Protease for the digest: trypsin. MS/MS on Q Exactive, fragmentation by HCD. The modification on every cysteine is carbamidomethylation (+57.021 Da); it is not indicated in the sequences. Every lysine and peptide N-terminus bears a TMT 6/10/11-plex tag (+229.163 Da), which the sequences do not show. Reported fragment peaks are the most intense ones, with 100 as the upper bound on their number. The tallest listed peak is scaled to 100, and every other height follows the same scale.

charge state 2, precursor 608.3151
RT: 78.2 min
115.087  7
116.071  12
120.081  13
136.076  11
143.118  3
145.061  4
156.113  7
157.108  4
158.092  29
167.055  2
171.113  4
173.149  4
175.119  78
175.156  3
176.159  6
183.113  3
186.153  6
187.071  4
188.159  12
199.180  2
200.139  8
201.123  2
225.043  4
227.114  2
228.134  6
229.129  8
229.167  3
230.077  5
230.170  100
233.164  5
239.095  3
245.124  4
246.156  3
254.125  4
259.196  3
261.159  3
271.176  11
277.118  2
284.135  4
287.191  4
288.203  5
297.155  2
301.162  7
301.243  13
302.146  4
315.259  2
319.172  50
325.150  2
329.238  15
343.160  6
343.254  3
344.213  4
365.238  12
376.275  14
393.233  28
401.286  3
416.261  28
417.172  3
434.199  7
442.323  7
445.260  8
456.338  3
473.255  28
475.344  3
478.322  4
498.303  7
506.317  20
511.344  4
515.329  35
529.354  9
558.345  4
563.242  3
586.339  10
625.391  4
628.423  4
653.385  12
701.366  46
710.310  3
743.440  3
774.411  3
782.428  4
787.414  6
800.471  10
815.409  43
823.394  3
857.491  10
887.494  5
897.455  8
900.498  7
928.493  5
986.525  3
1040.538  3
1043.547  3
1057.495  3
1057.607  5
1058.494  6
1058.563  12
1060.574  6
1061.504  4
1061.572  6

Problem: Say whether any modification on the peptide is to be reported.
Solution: The answer is no.

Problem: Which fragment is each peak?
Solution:
ion	m/z
y1+ +R	175.12
y3+ +GS	319.17
y4+ +D	434.20
y5+ +E	563.24
y6+ +F	710.31
y7+ +L	823.39
b1+ +Y	393.23
b2+ +L	506.32
b3+ +F	653.39
b4+ +E	782.43
b5+ +D	897.46
y1-H2O+	157.11
y1-NH3+	158.09
y2-NH3+	245.12
y3-H2O+	301.16
y3-NH3+	302.15
y4-NH3+	417.17
a1+	365.24
a2+	478.32
a3+	625.39
immonium F	120.08
immonium Y	136.08
cleaved tag	230.17

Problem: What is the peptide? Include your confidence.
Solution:
* YLFEDGSR, probability 99%

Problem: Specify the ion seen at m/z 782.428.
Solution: It is b4+ at m/z 782.428: the first 4 residues (YLFE), charge 1+.

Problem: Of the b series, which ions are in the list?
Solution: b1, b2, b3, b4 and b5.

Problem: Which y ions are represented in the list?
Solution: y1, y3, y4, y5, y6 and y7.

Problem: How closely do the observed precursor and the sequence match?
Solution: m/z calculated: 608.3140. Resulting error: +1.8 ppm.